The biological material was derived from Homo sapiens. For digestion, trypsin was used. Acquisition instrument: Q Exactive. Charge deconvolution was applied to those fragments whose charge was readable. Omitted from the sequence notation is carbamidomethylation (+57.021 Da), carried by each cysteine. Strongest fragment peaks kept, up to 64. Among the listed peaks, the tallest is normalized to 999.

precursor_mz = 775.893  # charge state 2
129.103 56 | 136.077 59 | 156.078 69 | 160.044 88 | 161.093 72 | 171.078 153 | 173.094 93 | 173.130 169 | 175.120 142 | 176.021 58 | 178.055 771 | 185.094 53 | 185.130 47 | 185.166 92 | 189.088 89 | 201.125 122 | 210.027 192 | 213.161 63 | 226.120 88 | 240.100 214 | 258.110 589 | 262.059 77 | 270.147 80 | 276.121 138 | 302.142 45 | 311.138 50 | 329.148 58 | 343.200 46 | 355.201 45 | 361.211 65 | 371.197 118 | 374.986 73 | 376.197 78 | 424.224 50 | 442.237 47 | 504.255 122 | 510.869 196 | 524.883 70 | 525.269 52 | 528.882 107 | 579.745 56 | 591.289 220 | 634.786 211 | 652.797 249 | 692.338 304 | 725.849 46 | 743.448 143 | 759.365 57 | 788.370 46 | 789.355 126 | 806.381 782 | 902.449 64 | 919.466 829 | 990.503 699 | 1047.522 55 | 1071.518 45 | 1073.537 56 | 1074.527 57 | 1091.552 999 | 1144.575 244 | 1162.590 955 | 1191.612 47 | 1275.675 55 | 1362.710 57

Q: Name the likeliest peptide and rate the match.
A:
1. TSSIATALNTSGAGGSR: almost certain

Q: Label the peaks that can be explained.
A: 175.120 = y1, 376.197 = y4, 504.255 = y6, 591.289 = y7, 692.338 = y8, 806.381 = y9, 919.466 = y10, 990.503 = y11, 1091.552 = y12, 1162.590 = y13, 1275.675 = y14, 1362.710 = y15, 189.088 = b2, 276.121 = b3, 788.370 = y9-H2O, 789.355 = y9-NH3, 1073.537 = y12-H2O, 1074.527 = y12-NH3, 1144.575 = y13-H2O, 171.078 = b2-H2O, 258.110 = b3-H2O, 371.197 = b4-H2O, 442.237 = b5-H2O, 161.093 = a2, 173.094 = int(AT), 173.130 = int(SI-CO), 185.130 = int(IA), 201.125 = int(SI)

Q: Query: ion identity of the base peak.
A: m/z 1091.552 is labelled y12, which refers to the last 12 residues (TALNTSGAGGSR), charge 1+.

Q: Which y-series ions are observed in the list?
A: y1, y4, y6, y7, y8, y9, y10, y11, y12, y13, y14 and y15.